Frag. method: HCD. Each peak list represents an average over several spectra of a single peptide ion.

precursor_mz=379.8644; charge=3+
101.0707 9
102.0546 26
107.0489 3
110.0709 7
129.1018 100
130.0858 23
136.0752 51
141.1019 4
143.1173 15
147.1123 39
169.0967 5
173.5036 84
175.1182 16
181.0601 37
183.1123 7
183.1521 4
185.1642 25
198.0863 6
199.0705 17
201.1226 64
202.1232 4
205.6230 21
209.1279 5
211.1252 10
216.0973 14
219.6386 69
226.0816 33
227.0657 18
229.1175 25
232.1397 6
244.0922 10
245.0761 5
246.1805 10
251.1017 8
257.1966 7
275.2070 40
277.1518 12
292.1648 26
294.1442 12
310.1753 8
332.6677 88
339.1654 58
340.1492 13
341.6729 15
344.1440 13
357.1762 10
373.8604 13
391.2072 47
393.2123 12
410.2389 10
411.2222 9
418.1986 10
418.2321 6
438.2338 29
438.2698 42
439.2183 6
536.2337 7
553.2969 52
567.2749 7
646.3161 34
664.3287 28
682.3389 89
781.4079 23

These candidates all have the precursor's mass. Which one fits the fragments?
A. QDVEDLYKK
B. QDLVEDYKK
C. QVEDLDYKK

Select B (QDLVEDYKK).

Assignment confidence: almost certain, 99%
Ions assigned: 101.0707 = a1; 102.0546 = E immonium; 129.1018 = y1-H2O; 130.0858 = y1-NH3; 136.0752 = Y immonium; 147.1123 = y1; 201.1226 = internal-DL-CO; 202.1232 = internal-DL-CO iso1; 211.1252 = y3-NH3 2+; 216.0973 = a2; 219.6386 = y3 2+; 226.0816 = b2-H2O; 227.0657 = b2-NH3; 229.1175 = internal-DL; 244.0922 = b2; 245.0761 = internal-ED; 257.1966 = y2-H2O; 275.2070 = y2; 277.1518 = y4 2+; 292.1648 = internal-YK; 332.6677 = y5-H2O 2+; 339.1654 = b3-H2O; 340.1492 = b3-NH3; 341.6729 = y5 2+; 344.1440 = internal-VED; 357.1762 = b3; 373.8604 = p-H2O 3+; 391.2072 = y6 2+; 438.2338 = b4-H2O; 438.2698 = y3; 439.2183 = b4-NH3; 536.2337 = internal-EDYK; 553.2969 = y4; 567.2749 = b5-H2O; 664.3287 = y5-H2O; 682.3389 = y5; 781.4079 = y6